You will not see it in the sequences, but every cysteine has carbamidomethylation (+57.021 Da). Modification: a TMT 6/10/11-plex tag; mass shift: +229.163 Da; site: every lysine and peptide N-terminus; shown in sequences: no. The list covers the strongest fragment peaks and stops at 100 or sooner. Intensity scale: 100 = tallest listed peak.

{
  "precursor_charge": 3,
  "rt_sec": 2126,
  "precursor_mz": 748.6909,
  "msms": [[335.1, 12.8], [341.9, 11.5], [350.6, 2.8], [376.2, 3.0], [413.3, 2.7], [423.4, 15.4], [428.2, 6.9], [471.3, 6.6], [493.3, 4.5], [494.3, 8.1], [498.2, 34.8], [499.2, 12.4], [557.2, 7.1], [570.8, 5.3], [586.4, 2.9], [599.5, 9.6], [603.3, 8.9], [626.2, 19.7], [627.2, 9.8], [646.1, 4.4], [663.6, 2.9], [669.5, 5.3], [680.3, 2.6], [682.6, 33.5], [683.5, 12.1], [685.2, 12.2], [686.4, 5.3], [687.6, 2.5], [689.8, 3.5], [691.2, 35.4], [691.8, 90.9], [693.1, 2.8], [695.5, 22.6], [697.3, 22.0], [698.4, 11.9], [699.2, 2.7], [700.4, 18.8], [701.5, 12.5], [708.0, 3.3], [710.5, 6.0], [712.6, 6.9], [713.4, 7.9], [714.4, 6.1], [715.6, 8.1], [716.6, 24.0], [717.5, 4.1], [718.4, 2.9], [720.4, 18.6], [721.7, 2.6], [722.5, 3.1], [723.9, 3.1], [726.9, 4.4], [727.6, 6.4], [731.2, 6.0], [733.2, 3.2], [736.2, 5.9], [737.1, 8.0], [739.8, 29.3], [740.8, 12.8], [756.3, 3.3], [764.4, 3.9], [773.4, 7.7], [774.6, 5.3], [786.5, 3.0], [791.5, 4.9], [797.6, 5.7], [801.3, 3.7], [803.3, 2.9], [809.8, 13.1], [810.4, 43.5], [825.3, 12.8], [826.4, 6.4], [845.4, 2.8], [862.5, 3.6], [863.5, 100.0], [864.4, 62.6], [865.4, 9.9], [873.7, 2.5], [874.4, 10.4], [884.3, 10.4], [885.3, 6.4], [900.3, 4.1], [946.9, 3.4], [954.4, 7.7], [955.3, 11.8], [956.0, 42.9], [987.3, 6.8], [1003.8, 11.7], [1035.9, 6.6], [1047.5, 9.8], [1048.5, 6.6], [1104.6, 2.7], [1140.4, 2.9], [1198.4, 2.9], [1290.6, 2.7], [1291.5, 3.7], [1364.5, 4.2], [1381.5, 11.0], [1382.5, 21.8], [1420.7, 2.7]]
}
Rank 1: IQQTYPSGGEEQAQYCR (99%)
Modified residues: only the fixed ones; Mass error: +1.3 ppm; Share of listed intensity explained: 43%; Backbone bonds with an ion: 11 of 16; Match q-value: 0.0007; Taxon: Homo sapiens; Measured neutral mass: 2243.051 Da
Fragment annotation:
y2 335.1
b2 471.3
y3 498.2
y3+i 499.2
y9^2 570.8
y10^2 or b3 599.5
y4 626.2
y4+i 627.2
y5-NH3 680.3
y12^2 691.2
y5 697.3
y5+i 698.4
b4 700.4
b13^2 810.4
y6 825.3
y6+i 826.4
b5 863.5
b5+i 864.4
b14^2 874.4
y7 954.4
b15^2 955.3
b7 1047.5
b7+i 1048.5
b8 1104.6
y9 1140.4
b10 1290.6
y12 1381.5

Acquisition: Derived from Homo sapiens. Recorded for this sample: run type: fraction series; strain: Jurkat; material: cells; health: T-cell acute lymphoblastic leukemia cell line; time: 4 hours; tmt channels: vehicle (DMSO) x3, ALV1 1 µM, ALV2 1 µM; fraction: 5. Enzymatic digestion was performed using trypsin. Peptides were fragmented with CID and the spectra were recorded on Orbitrap Fusion Lumos. MS2 resolution: low (0.5 m/z tolerance).